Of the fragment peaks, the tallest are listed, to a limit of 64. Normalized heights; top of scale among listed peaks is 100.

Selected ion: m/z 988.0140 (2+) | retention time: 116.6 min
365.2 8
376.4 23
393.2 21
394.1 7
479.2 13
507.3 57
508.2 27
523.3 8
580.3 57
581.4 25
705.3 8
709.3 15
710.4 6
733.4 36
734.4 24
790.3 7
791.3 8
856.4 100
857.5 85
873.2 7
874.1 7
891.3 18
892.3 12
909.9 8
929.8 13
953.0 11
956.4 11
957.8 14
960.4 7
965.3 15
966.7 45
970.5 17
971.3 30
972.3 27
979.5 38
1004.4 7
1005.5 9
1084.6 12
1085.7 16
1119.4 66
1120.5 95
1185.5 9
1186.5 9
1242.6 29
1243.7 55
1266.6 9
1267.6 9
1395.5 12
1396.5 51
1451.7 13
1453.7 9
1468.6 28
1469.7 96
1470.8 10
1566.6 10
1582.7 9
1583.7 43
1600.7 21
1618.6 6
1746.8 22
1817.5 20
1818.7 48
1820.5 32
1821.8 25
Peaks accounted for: y1 +K(tmt) 376.4, y2 +F 523.3, y3 +G 580.3, y4 +E 709.3, y5 +F 856.4, y6 +D 971.3, y7 +I 1084.6, y8 +T 1185.5, y9 +G 1242.6, y11 +PE 1468.6, b1 +(tmt)-Y 393.2, b2 +N 507.3, b4 +PE 733.4, b5 +G 790.3, b6 +T 891.3, b7 +I 1004.4, b8 +D 1119.4, b9 +F 1266.6, b10 +E 1395.5, y11-17 1451.7, b6-18 873.2, a1 365.2, a2 479.2, a4 705.3, y12 or b12-17 1582.7, b1 iso1 394.1, y3 iso1 581.4, y4 iso1 710.4, b6 iso1 892.3
Peptide: (tmt)-YNPEGTIDFEGFK(tmt)
Conf.: 0.99
Modified residues: a TMT 6/10/11-plex tag on the N-terminus and a TMT 6/10/11-plex tag on K13 | Molecular formula: C86[13C]8H137N17[15N]2O27 | Precursor error: -0.3 ppm | Bonds covered: 11 of 12 | Order not shown by the fragments: P3-E4

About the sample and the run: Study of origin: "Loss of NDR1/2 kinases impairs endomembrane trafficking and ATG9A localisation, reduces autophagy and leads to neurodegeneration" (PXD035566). Organism of origin: Mus musculus. Recorded for this sample: strain: C57BL/6J background; material: hippocampus; time: postnatal day 20; extract: total proteome (phospho-enrichment flow-through), high-pH reversed-phase fraction; tmt mix: 5 control and 5 Ndr1/2 double knockout hippocampi; fraction: high-pH fraction 4. Protease: trypsin. Spectra were recorded on Orbitrap Eclipse using CID fragmentation. Fragments were measured at unit resolution, so match them within 0.5 m/z.